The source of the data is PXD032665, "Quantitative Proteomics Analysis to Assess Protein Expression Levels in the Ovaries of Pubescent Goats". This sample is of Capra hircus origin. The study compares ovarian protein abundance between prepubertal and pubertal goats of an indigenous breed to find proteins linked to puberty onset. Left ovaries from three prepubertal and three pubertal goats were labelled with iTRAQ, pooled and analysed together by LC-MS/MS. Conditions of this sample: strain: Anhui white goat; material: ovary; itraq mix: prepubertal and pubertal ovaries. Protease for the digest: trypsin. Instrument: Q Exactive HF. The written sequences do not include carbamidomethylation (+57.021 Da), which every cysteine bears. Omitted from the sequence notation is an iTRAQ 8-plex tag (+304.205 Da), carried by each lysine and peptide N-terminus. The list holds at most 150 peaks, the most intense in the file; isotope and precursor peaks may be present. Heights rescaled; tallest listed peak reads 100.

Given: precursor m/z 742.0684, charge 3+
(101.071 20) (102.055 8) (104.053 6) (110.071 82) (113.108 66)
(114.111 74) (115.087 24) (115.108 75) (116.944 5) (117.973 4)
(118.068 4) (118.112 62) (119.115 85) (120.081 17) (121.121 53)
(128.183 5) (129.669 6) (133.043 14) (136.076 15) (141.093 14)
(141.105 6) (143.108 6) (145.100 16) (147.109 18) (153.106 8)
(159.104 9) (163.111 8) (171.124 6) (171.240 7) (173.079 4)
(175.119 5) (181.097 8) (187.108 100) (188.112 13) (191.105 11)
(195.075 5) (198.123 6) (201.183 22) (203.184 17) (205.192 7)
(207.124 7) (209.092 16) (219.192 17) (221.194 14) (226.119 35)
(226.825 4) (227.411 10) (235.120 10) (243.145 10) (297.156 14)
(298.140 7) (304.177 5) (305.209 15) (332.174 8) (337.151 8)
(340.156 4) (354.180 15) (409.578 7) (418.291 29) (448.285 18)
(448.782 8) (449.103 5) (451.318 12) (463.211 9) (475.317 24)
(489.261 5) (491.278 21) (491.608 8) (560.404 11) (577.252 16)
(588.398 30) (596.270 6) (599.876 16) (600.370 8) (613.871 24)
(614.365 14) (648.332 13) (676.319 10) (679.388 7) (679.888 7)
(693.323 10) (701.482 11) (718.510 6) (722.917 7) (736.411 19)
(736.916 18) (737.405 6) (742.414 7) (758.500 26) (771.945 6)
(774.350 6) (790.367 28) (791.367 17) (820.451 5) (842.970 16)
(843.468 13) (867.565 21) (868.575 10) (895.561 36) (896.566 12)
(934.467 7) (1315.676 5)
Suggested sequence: IGLLGHPPHMNVNPQQPA [confident, 99%]
Modified residues: only the fixed ones; Elemental formula: C92[13C]7H158N29[15N]O26S; Theoretical neutral mass: 2223.1889 Da; Precursor error: -2.5 ppm; Explained intensity: 60%; Cleavages seen: 11 of 17
Matched peaks: y2 +PA = 187.108; b1 +I = 418.291; b2 +G = 475.317; b3 +L = 588.398; b4 +L = 701.482; b5 +G = 758.500; b6 +H = 895.561; b6(2+) = 448.285; b9(2+) +PPH = 613.871; b10(2+) +M = 679.388; b11(2+) +N = 736.411; b13(2+) +VN = 842.970; y3-H2O = 297.156; y3-NH3 = 298.140; a3 = 560.404; a6 = 867.565; PPHM internal = 463.211; PPHMN internal = 577.252; PPHMNV internal = 676.319; immonium Q = 101.071; immonium M = 104.053; immonium H = 110.071; intact tag = 305.209; tag reporter = 113.108; tag reporter = 114.111; tag reporter = 115.108; tag reporter = 118.112; tag reporter = 119.115; tag reporter = 121.121; y2 iso1 = 188.112; b10(2+) iso1 = 679.888; b11(2+) iso1 = 736.916; b13(2+) iso1 = 843.468; a6 iso1 = 868.575; b6 iso1 = 896.566